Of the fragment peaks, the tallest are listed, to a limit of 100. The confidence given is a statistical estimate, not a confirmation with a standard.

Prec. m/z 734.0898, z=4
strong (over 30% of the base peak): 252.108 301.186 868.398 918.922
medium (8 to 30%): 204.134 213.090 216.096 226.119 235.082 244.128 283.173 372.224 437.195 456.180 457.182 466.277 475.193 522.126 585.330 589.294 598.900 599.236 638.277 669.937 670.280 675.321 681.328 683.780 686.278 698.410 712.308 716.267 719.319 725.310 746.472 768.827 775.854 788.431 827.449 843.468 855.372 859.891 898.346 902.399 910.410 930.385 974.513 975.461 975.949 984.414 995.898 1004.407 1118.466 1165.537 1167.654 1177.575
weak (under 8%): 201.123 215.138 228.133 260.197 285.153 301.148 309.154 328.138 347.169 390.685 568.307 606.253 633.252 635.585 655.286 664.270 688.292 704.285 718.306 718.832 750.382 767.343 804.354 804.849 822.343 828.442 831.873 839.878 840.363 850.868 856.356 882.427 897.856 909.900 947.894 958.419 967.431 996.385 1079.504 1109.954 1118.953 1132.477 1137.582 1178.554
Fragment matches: 204.134: y2+, 215.138: LT internal, 216.096: SQ internal, 226.119: APG internal, 228.133: IN internal, 235.082: b2-NH3+, 252.108: b2+, 283.173: y3-H2O+, 285.153: NVA internal, 301.186: y3+, 372.224: y4+, 568.307: y6-NH3+, 585.330: y6+, 598.900: b16+++, 599.236: b16+++ M+1, 638.277: b5+, 669.937: b18+++, 675.321: y13++, 698.410: y7+, 718.832: y14++, 767.343: y15-NH3++, 775.854: y15++, 827.449: y8+, 839.878: y16++, 856.356: b7+, 859.891: y17-NH3++, 868.398: y17++, 897.856: b16++, 909.900: y18-H2O++, 910.410: y18-NH3++, 918.922: y18++, 975.461: y19++, 984.414: b8+, 995.898: b18-NH3++, 1004.407: b18++, 1079.504: b9-H2O+, 1109.954: b20-NH3++, 1118.466: b20++
Sequence: NHKEEMSQLTGQNSGDVNVEINVAPGK + a calcium ion in place of two protons (+37.947 Da) (site open) - 0.90
Protein: Keratin, type I cytoskeletal 9 (KRT9, P35527)
Protein's organism: Homo sapiens

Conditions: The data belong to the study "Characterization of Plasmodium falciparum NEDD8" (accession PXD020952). Derived from Plasmodium falciparum D10. Conditions of this sample: strain: D10; material: asexual erythrocytic stage parasites (saponin-isolated); treatment: anti-HA immunoprecipitation; medium: RPMI1640-albumax in human erythrocytes; time: asynchronous culture; extract: anti-HA immunoprecipitate, in-gel trypsin digest. enzyme=trypsin. Note that the data were acquired on Q Exactive HF with HCD fragmentation.